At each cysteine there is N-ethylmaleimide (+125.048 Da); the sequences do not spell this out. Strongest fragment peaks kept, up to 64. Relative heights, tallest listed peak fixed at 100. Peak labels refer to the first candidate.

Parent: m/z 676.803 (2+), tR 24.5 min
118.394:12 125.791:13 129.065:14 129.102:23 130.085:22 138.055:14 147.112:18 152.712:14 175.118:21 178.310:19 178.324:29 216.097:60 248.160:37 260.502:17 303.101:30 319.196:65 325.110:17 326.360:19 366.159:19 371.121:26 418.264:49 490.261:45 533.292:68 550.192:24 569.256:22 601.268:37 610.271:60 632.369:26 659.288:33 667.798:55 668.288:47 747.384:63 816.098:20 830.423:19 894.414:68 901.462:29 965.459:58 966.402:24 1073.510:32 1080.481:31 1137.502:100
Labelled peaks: 147.11 -> y(1) +K, 248.16 -> y(2) +T, 319.20 -> y(3) +A, 418.26 -> y(4) +V, 533.29 -> y(5) +D, 747.38 -> y(7) +DV, 894.41 -> y(8) +M[Oxidation], 965.46 -> y(9) +A, 1080.48 -> y(10) +D, 1137.50 -> y(11) +G, 569.26 -> y(11)++, 216.10 -> b(2) +TN, 129.10 -> y(1)-H2O, 130.09 -> y(1)-NH3, 830.42 -> y(8)-CH4SO, 901.46 -> y(9)-CH4SO, 1073.51 -> y(11)-CH4SO, 371.12 -> b(4)-NH3, 667.80 -> p-H2O++, 668.29 -> p-NH3++
Rank 1: TNGDAM[Oxidation]DVDVATK
Reliability: 99%
Intensity explained: 64% | Bond coverage: 10 of 12 | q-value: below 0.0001 | Stretches of unproven order: T1-N2, D7-V8

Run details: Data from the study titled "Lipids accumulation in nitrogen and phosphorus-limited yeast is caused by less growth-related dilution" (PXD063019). Organisms in this study: Yarrowia lipolytica and Rhodotorula toruloides. The sample: strain: IFO0880; material: cells; method: label-free data-dependent acquisition, Orbitrap Fusion Lumos. Enzyme: trypsin. How were the ions fragmented? By HCD.